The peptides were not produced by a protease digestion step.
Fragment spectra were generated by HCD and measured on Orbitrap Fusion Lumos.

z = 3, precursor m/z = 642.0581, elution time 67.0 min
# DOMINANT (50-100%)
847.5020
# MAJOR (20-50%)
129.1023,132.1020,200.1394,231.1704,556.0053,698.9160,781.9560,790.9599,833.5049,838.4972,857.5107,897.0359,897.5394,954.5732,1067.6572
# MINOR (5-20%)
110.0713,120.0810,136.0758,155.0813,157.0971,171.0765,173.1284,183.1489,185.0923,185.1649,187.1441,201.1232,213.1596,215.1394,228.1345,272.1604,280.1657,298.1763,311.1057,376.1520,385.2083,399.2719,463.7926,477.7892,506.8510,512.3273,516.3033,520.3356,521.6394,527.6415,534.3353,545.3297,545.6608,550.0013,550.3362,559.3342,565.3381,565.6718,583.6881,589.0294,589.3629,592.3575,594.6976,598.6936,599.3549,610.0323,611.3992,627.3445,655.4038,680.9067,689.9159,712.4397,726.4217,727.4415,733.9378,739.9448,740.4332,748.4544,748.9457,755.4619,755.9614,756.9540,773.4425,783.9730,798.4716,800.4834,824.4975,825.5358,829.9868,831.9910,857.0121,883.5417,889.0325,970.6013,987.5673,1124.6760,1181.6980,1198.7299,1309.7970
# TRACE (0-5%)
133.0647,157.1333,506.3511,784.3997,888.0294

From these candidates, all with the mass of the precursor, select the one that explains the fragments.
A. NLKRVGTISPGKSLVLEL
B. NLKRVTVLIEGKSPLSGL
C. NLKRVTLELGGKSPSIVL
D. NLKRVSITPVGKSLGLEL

Candidate C: NLKRVTLELGGKSPSIVL. Matched b and y ions stand at 5 for A, 6 for B, 22 for C and 5 for D.

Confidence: 99%
Matched peaks: [(132.1020, "y1 +L"), (231.1704, "y2 +V"), (800.4834, "y8"), (857.5107, "y9 +G"), (970.6013, "y10 +L"), (228.1345, "b2 +NL"), (512.3273, "b4 +KR"), (611.3992, "b5 +V"), (712.4397, "b6 +T"), (825.5358, "b7 +L"), (954.5732, "b8 +E"), (477.7892, "b8 2+"), (1067.6572, "b9 +L"), (534.3353, "b9 2+"), (1124.6760, "b10 +G"), (1181.6980, "b11 +G"), (1309.7970, "b12 +K"), (655.4038, "b12 2+"), (698.9160, "b13 2+ +S"), (790.9599, "b15 2+ +PS"), (847.5020, "b16 2+ +I"), (897.0359, "b17 2+ +V"), (213.1596, "y2-H2O"), (689.9159, "b13-H2O 2+"), (781.9560, "b15-H2O 2+"), (838.4972, "b16-H2O 2+"), (888.0294, "b17-H2O 2+"), (200.1394, "a2"), (157.0971, "SP-CO internal"), (173.1284, "VT-CO internal"), (185.0923, "SP internal"), (187.1441, "TL-CO internal"), (201.1232, "VT internal"), (215.1394, "TL internal"), (280.1657, "PSI-H2O internal"), (298.1763, "PSI internal"), (385.2083, "SPSI internal"), (897.5394, "b17 2+ 13C")]